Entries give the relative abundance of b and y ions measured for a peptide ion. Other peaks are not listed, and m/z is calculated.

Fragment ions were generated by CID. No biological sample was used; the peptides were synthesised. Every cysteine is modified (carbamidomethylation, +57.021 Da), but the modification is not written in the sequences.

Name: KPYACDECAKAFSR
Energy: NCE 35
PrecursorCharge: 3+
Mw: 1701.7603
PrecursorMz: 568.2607
175.119 = 1% <y(1)> | 195.113 = 1% <b(3) 2+>
226.155 = 3% <b(2)> | 240.632 = 1% <y(4) 2+>
262.151 = 2% <y(2)> | 304.679 = 1% <y(5) 2+>
310.647 = 1% <b(5) 2+> | 368.160 = 1% <b(6) 2+>
389.218 = 1% <b(3)> | 409.219 = 7% <y(3)>
420.213 = 10% <y(7) 2+> | 432.681 = 1% <b(7) 2+>
460.255 = 1% <b(4)> | 480.257 = 19% <y(4)>
484.735 = 29% <y(8) 2+> | 512.697 = 1% <b(8) 2+>
542.248 = 2% <y(9) 2+> | 548.215 = 1% <b(9) 2+>
608.352 = 8% <y(5)> | 612.263 = 1% <b(10) 2+>
620.286 = 1% <b(5)> | 622.263 = 10% <y(10) 2+>
647.781 = 2% <b(11) 2+> | 657.782 = 30% <y(11) 2+>
679.389 = 5% <y(6)> | 721.316 = 1% <b(12) 2+>
735.313 = 14% <b(6)> | 739.314 = 40% <y(12) 2+>
787.840 = 100% <y(13) 2+> | 839.419 = 2% <y(7)>
864.356 = 3% <b(7)> | 968.462 = 2% <y(8)>
1024.386 = 1% <b(8)> | 1083.489 = 1% <y(9)>
1095.423 = 3% <b(9)> | 1223.518 = 1% <b(10)>
1243.519 = 1% <y(10)> | 1314.557 = 1% <y(11)>
1477.620 = 1% <y(12)>
//

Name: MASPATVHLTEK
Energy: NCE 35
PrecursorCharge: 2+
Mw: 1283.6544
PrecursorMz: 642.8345
203.085 = 2% <b(2)> | 276.155 = 2% <y(2)>
290.117 = 7% <b(3)> | 377.203 = 6% <y(3)>
387.170 = 1% <b(4)> | 398.195 = 1% <b(8) 2+>
414.235 = 3% <y(7) 2+> | 449.753 = 6% <y(8) 2+>
458.207 = 1% <b(5)> | 490.287 = 6% <y(4)>
498.280 = 80% <y(9) 2+> | 505.260 = 2% <b(10) 2+>
541.796 = 100% <y(10) 2+> | 559.254 = 2% <b(6)>
569.782 = 2% <b(11) 2+> | 577.314 = 10% <y(11) 2+>
627.346 = 17% <y(5)> | 658.323 = 2% <b(7)>
726.414 = 8% <y(6)> | 795.382 = 4% <b(8)>
827.462 = 14% <y(7)> | 898.499 = 7% <y(8)>
908.466 = 5% <b(9)> | 995.552 = 42% <y(9)>
1009.514 = 5% <b(10)> | 1082.584 = 12% <y(10)>
1138.556 = 6% <b(11)> | 1153.621 = 3% <y(11)>
//

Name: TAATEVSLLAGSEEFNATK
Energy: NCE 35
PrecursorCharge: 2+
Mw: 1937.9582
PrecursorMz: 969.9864
319.198 = 2% <y(3)> | 345.177 = 1% <b(4)>
433.241 = 8% <y(4)> | 474.219 = 1% <b(5)>
527.246 = 1% <y(10) 2+> | 573.288 = 4% <b(6)>
580.309 = 10% <y(5)> | 583.788 = 1% <y(11) 2+>
640.330 = 1% <y(12) 2+> | 660.320 = 1% <b(7)>
709.352 = 13% <y(6)> | 733.380 = 1% <y(14) 2+>
773.404 = 8% <b(8)> | 797.902 = 1% <y(15) 2+>
838.394 = 17% <y(7)> | 883.944 = 1% <y(17) 2+>
886.488 = 20% <b(9)> | 919.463 = 1% <y(18) 2+>
925.426 = 30% <y(8)> | 957.525 = 27% <b(10)>
982.448 = 100% <y(9)> | 1014.547 = 9% <b(11)>
1053.485 = 60% <y(10)> | 1101.579 = 5% <b(12)>
1166.569 = 33% <y(11)> | 1230.621 = 2% <b(13)>
1279.653 = 6% <y(12)> | 1359.664 = 7% <b(14)>
1366.685 = 14% <y(13)> | 1465.753 = 4% <y(14)>
1506.732 = 7% <b(15)> | 1594.796 = 1% <y(15)>
1620.775 = 5% <b(16)> | 1691.812 = 7% <b(17)>
1695.844 = 1% <y(16)> | 1766.881 = 1% <y(17)>
1792.860 = 3% <b(18)>
//

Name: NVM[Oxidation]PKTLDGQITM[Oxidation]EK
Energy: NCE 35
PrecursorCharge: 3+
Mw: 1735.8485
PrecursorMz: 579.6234
212.099 = 1% <y(3) 2+> | 214.119 = 7% <b(2)>
262.623 = 1% <y(4) 2+> | 276.155 = 3% <y(2)>
319.165 = 4% <y(5) 2+> | 344.178 = 1% <b(6) 2+>
361.154 = 11% <b(3)> | 383.194 = 2% <y(6) 2+>
400.720 = 1% <b(7) 2+> | 411.705 = 3% <y(7) 2+>
423.191 = 4% <y(3)> | 458.207 = 5% <b(4)>
458.234 = 5% <b(8) 2+> | 469.218 = 4% <y(8) 2+>
486.745 = 4% <b(9) 2+> | 524.238 = 35% <y(4)>
550.774 = 28% <b(10) 2+> | 586.302 = 1% <b(5)>
607.316 = 10% <b(11) 2+> | 637.323 = 27% <y(5)>
640.332 = 3% <y(11) 2+> | 657.840 = 5% <b(12) 2+>
687.349 = 2% <b(6)> | 688.858 = 49% <y(12) 2+>
731.357 = 3% <b(13) 2+> | 762.376 = 100% <y(13) 2+>
765.381 = 3% <y(6)> | 795.879 = 5% <b(14) 2+>
800.433 = 3% <b(7)> | 811.910 = 2% <y(14) 2+>
822.403 = 5% <y(7)> | 915.460 = 5% <b(8)>
937.430 = 3% <y(8)> | 972.482 = 2% <b(9)>
1050.514 = 1% <y(9)> | 1100.541 = 5% <b(10)>
1151.561 = 1% <y(10)> | 1213.625 = 1% <b(11)>
1279.656 = 1% <y(11)> | 1314.672 = 1% <b(12)>
1376.709 = 1% <y(12)>
//

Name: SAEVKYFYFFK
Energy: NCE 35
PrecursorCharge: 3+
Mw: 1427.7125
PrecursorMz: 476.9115
147.113 = 1% <y(1)> | 159.076 = 6% <b(2)>
221.128 = 1% <y(3) 2+> | 258.145 = 1% <b(5) 2+>
288.119 = 2% <b(3)> | 294.181 = 1% <y(2)>
302.660 = 1% <y(4) 2+> | 339.676 = 1% <b(6) 2+>
376.194 = 1% <y(5) 2+> | 387.187 = 1% <b(4)>
413.211 = 1% <b(7) 2+> | 441.250 = 4% <y(3)>
494.742 = 1% <b(8) 2+> | 515.282 = 1% <b(5)>
521.773 = 2% <y(7) 2+> | 568.277 = 1% <b(9) 2+>
571.308 = 20% <y(8) 2+> | 604.313 = 5% <y(4)>
635.829 = 100% <y(9) 2+> | 641.811 = 1% <b(10) 2+>
671.348 = 8% <y(10) 2+> | 678.346 = 1% <b(6)>
751.381 = 1% <y(5)> | 825.414 = 1% <b(7)>
914.445 = 1% <y(6)> | 988.477 = 1% <b(8)>
1042.540 = 1% <y(7)> | 1135.546 = 1% <b(9)>
//